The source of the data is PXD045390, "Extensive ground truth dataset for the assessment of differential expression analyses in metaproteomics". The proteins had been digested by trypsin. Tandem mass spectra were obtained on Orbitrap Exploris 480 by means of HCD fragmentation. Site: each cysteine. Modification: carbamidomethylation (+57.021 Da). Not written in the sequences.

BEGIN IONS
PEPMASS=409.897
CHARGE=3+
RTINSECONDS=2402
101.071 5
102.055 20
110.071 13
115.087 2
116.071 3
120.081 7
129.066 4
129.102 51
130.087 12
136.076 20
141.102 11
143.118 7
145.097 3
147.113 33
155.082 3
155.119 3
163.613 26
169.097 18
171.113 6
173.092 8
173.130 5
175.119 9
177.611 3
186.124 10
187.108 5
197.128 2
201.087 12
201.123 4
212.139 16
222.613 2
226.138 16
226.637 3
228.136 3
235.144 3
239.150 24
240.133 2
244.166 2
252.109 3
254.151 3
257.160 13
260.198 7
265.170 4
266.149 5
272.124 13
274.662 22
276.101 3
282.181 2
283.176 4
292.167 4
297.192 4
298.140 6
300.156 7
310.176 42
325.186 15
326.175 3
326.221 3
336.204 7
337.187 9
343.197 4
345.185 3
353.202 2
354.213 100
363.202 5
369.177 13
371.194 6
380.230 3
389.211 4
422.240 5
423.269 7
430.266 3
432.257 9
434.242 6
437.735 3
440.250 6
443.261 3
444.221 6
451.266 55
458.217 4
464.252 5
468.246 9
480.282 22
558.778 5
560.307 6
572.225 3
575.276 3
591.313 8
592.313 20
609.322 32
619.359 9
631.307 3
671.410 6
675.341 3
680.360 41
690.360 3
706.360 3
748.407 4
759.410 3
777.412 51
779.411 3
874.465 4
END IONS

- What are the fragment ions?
  354.213 b4, 451.266 b5, 777.412 y7, 129.102 y1-H2O, 310.176 y2, 680.360 y6, 147.113 y1, 609.322 y5, 239.150 b3-H2O, 480.282 y4, 274.662 b6^2, 102.055 Imm-E, 136.076 Imm-Y, 169.097 b2-NH3, 226.138 b5^2, 369.177 int PAEA, 272.124 int AEA, 257.160 b3, 201.087 int AE, 130.087 y1-NH3, 186.124 b2, 619.359 b7, 468.246 int PAEAV, 337.187 b4-NH3, 173.092 int AE-CO, 591.313 y5-H2O, 120.081 b3-H2O^2, 143.118 int AV-CO, 336.204 b4-H2O, 300.156 int EAV, 423.269 a5, 298.140 int PAE, 434.242 b5-NH3, 171.113 int AV, 371.194 int AEAV, 266.149 b6-NH3^2, 363.202 int APPP, 292.167 y2-H2O, 874.465 y8, 389.211 y7^2, 297.192 int KAP, 748.407 b8, 437.735 y8^2, 177.611 b4^2, 631.307 int PAEAVY, 326.221 a4, 759.410 y7-H2O, 240.133 b3-NH3

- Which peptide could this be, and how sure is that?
  GKAPPPAEAVYK (99%)

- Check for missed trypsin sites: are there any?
  Cleavage did not occur after K2; the total is 1.

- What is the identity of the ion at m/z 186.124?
  m/z 186.124 represents b2, namely the first 2 residues (GK), charge 1+.